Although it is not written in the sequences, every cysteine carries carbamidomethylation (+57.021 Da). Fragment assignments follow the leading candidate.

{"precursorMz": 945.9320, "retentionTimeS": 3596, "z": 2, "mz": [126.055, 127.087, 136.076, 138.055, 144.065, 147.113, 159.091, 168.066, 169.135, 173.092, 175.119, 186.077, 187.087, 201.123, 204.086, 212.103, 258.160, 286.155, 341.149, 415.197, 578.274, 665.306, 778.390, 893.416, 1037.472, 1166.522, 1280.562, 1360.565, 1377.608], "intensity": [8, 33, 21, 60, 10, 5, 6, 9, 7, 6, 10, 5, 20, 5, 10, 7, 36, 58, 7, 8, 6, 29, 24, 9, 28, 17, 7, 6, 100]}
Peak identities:
- y1 +R, 175.119
- y5, 578.274
- y6 +S, 665.306
- y7 +I, 778.390
- y8 +D, 893.416
- y10 +GS, 1037.472
- y11 +E, 1166.522
- y12 +N, 1280.562
- y13 +P, 1377.608
- b2 +VW, 286.155
- a2, 258.160
- internal-IS, 201.123
- internal-PN, 212.103
- internal-PNE, 341.149
- internal-WLD, 415.197
- immonium W, 159.091
Match: VWLDPNEGSDISMANSR
ID confidence: tentative, 50%
Other possibilities: VWLDPNESGDISMANSR, tentative, 40%
Another sequence also explains some of the peaks.

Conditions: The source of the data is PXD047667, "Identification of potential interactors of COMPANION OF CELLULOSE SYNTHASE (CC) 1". The sample was obtained from Arabidopsis thaliana. The sample: material: seedlings; time: 10 days growth; medium: liquid half-strength Murashige and Skoog with 1% sucrose; extract: microsomal fraction, anti-GFP immunoprecipitation. The enzyme used for digestion was trypsin. Setup: Q Exactive HF, HCD.